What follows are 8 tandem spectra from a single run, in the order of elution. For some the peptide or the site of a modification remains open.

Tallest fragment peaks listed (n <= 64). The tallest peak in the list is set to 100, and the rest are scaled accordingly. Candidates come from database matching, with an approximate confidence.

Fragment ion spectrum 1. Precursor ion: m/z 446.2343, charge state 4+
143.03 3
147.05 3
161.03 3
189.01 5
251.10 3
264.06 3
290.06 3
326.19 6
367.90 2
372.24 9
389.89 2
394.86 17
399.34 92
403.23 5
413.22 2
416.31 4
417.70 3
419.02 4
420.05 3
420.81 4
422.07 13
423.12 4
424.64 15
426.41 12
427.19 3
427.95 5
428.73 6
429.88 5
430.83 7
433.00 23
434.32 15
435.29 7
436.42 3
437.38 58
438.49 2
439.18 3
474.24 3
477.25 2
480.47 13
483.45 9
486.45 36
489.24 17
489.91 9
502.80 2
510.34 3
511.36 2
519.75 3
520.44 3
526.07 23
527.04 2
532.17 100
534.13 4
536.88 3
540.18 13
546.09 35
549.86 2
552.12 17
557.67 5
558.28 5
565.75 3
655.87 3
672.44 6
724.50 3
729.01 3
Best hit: STHLTQHHRIHTGEK
P(correct): 0.99
Order not fixed by the main ion series: S1-T2, H8-H11, T12-E14
Peak assignments: y4 at 434.32; y8^2 at 489.24; y9^3 at 372.24; y12^3 at 486.45; y13^3 at 532.17; b2 at 189.01; b3 at 326.19; b4 at 439.18; b5 at 540.18; b14^3 at 546.09; y8-H2O^2 or y12-H2O^3 at 480.47

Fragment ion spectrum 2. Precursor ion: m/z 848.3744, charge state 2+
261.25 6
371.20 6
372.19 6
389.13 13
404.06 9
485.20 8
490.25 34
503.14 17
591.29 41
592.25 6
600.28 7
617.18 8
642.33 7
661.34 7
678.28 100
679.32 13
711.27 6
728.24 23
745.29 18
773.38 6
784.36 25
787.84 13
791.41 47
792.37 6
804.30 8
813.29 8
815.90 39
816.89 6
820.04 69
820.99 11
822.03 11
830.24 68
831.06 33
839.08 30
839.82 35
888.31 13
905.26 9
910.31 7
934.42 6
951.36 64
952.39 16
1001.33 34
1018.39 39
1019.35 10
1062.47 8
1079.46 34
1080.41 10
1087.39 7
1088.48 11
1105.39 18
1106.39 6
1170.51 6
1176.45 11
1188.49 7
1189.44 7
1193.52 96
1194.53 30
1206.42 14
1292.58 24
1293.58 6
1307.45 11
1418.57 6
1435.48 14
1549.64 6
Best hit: C(cam)NEVNQC(cam)LSTTQNK
P(correct): 0.99
Order not fixed by the main ion series: C1-N2
Peak assignments: y2 at 261.25; y3 at 389.13; y4 at 490.25; y5 at 591.29; y6 at 678.28; y7 at 791.41; y8 at 951.36; y9 at 1079.46; y10 at 1193.52; y11 at 1292.58; y12^2 at 711.27; b3 at 404.06; b4 at 503.14; b5 at 617.18; b6 at 745.29; b7 at 905.26; b8 at 1018.39; b9 at 1105.39; b10 at 1206.42; b11 at 1307.45; b12 at 1435.48; b13 at 1549.64; y3-H2O at 371.20; y3-NH3 at 372.19; y6-NH3 at 661.34; y7-H2O at 773.38; y8-NH3 at 934.42; y9-NH3 at 1062.47; y10-NH3 at 1176.45; b4-H2O at 485.20; b5-NH3 at 600.28; b6-NH3 at 728.24; b7-NH3 at 888.31; b8-NH3 at 1001.33; b9-H2O at 1087.39; b9-NH3 at 1088.48; b10-H2O at 1188.49; b12-NH3 at 1418.57; p-H2O^2 at 839.08; y5 13C at 592.25; y6 13C at 679.32; y7 13C at 792.37; y8 13C at 952.39; b8 13C at 1019.35; y9 13C at 1080.41; b9 13C at 1106.39; y10 13C at 1194.53; y11 13C at 1293.58

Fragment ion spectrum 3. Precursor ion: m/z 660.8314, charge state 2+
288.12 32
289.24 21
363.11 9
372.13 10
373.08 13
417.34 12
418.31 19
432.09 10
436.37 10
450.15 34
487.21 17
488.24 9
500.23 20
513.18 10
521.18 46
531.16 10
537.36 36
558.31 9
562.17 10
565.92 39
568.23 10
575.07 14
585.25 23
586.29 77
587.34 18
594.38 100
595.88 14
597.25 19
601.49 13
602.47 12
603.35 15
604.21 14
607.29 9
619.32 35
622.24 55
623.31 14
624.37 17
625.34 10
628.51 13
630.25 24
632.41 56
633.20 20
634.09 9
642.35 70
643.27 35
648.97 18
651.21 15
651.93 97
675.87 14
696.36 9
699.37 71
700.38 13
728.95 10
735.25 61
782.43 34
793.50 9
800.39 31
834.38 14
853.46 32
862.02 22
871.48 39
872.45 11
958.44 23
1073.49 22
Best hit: VHHLVLTASDGGD
P(correct): 0.99
Order not fixed by the main ion series: V1-L4
Peak assignments: y4 at 363.11; y5 at 450.15; y6 at 521.18; y7 at 622.24; y8 at 735.25; y9 at 834.38; b4 at 487.21; b5 at 586.29; b6 at 699.37; b7 at 800.39; b8 at 871.48; b9 at 958.44; b10 at 1073.49; b10^2 at 537.36; b11^2 at 565.92; b12^2 at 594.38; y5-H2O at 432.09; b5-H2O at 568.23; b7-H2O at 782.43; b8-H2O at 853.46; a5 at 558.31; p-H2O^2 at 651.93; b5 13C at 587.34; y7 13C at 623.31; b6 13C at 700.38; b8 13C at 872.45

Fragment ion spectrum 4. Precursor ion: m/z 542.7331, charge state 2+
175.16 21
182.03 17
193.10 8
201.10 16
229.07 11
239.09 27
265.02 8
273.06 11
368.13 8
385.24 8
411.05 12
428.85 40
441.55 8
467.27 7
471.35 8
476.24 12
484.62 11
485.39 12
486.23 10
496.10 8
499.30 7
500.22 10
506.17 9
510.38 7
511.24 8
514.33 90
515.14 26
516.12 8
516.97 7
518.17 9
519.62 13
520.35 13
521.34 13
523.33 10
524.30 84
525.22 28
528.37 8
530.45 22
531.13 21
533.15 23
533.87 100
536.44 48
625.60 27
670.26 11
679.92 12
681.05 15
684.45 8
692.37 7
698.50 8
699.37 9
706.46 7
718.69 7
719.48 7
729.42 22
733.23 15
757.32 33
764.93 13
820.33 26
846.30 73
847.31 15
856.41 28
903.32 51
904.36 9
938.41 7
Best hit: YTSHEDIGY
P(correct): 0.99
Order not fixed by the main ion series: Y1-T2, S3-E5, D6-I7
Peak assignments: y1 at 182.03; y2 at 239.09; y4 at 467.27; y7 at 820.33; b2 at 265.02; b7 at 846.30; b8 at 903.32; y6 or b6 at 733.23; p-H2O^2 at 533.87; b7 13C at 847.31; b8 13C at 904.36

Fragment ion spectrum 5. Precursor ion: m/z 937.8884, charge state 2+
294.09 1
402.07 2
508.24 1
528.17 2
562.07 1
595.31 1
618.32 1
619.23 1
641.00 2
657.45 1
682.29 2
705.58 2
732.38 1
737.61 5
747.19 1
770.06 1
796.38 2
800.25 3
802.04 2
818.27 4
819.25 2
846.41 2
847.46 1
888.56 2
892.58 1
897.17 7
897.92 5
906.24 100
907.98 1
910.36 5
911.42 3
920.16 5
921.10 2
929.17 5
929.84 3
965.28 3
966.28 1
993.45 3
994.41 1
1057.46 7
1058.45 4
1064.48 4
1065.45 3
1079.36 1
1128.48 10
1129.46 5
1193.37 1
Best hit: C(pyrocam)EEC(cam)GKAFNNSSTLM(ox)K
P(correct): 0.75
Peak assignments: y2 at 294.09; y4 at 508.24; y5 at 595.31; y6 at 682.29; y7 at 796.38; y8 at 910.36; y9 at 1057.46; y10 at 1128.48; y14^2 at 802.04; b7 at 818.27; b8 at 965.28; b9 at 1079.36; b10 at 1193.37; b7-H2O at 800.25; b7 13C at 819.25; y8 13C at 911.42; b8 13C at 966.28; y9 13C at 1058.45; y10 13C at 1129.46

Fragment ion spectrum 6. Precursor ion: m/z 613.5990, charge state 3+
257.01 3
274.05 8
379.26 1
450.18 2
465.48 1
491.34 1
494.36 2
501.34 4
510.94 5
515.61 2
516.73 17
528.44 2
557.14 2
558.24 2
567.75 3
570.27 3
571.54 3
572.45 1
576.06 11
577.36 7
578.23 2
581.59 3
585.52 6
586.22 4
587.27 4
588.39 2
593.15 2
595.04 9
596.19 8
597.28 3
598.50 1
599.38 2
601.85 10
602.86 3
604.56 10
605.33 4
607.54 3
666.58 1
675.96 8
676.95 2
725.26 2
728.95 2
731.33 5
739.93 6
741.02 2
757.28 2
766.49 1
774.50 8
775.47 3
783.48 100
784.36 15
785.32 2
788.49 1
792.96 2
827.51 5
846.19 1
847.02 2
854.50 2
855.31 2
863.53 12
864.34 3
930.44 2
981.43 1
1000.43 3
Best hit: LC(cam)SQESFTEGLHC(cam)DR
P(correct): 0.99
Order not fixed by the main ion series: E5-S6, T8-E9, G10-R15
Peak assignments: y6 at 757.28; y8^2 at 494.36; y9^2 at 567.75; y11^2 at 675.96; y12^2 at 739.93; y13^2 at 783.48; y14^2 at 863.53; y14^3 at 576.06; b2 at 274.05; y13-H2O^3 at 516.73

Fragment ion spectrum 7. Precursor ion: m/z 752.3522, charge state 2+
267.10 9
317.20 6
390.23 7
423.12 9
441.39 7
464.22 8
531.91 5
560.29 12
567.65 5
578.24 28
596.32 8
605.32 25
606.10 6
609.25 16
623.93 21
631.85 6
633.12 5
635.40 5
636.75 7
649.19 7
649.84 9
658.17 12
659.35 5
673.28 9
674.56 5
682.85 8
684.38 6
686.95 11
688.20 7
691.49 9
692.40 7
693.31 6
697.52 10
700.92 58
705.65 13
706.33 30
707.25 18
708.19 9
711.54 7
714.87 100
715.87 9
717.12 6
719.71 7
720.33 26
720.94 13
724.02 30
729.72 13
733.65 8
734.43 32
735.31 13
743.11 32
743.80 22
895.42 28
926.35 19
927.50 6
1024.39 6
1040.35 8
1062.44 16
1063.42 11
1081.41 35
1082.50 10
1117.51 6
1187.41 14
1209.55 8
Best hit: MYQGEFGLNM(ox)KLG
P(correct): 0.99
Order not fixed by the main ion series: F6-L8, K11-L12
Peak assignments: y3 at 317.20; y4 at 464.22; y5 at 578.24; y8 at 895.42; y9 at 1024.39; y10 at 1081.41; y11 at 1209.55; y11^2 at 605.32; y12^2 at 686.95; b3 at 423.12; b5 at 609.25; b8 at 926.35; b9 at 1040.35; b10 at 1187.41; b12^2 at 714.87; y5-H2O at 560.29; y6-H2O at 673.28; a2 at 267.10; p-H2O^2 at 743.11; b8 13C at 927.50; y10 13C at 1082.50

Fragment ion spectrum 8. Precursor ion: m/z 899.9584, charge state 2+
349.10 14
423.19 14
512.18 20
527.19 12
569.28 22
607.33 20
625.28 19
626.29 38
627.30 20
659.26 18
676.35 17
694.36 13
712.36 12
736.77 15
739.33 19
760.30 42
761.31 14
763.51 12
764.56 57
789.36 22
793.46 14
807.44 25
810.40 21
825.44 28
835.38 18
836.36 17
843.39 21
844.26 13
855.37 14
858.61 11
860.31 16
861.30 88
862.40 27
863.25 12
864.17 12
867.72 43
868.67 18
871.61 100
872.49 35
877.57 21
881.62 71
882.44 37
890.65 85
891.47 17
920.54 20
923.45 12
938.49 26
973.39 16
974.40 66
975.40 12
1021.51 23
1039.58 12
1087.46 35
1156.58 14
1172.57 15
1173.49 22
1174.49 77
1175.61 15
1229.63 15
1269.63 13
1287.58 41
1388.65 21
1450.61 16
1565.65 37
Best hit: APELTLSLLTTM(ox)YN(deam)SK
P(correct): 0.98
Order not fixed by the main ion series: A1-L4, M12-Y13, S15-K16
Peak assignments: y3 at 349.10; y5 at 659.26; y6 at 760.30; y7 at 861.30; y8 at 974.40; y9 at 1087.46; y10 at 1174.49; y11 at 1287.58; y12 at 1388.65; b6 at 625.28; b7 at 712.36; b8 at 825.44; b9 at 938.49; b10 at 1039.58; b13 at 1450.61; b14 at 1565.65; y7-H2O at 843.39; b6-H2O at 607.33; b7-H2O at 694.36; b8-H2O at 807.44; b9-H2O at 920.54; b10-H2O at 1021.51; b12-H2O at 1269.63; y4 or b5 at 512.18; p-H2O^2 at 890.65; y6 13C at 761.31; y7 13C at 862.40; y8 13C at 975.40; y10 13C at 1175.61

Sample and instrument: Recorded for this sample: run type: standard; material: synthetic tryptic peptide pool. Mass spectrometer: Orbitrap Fusion ETD. Fragmentation method: CID. Fragment tolerance: 0.5 m/z. Sample: chemically synthesised peptides.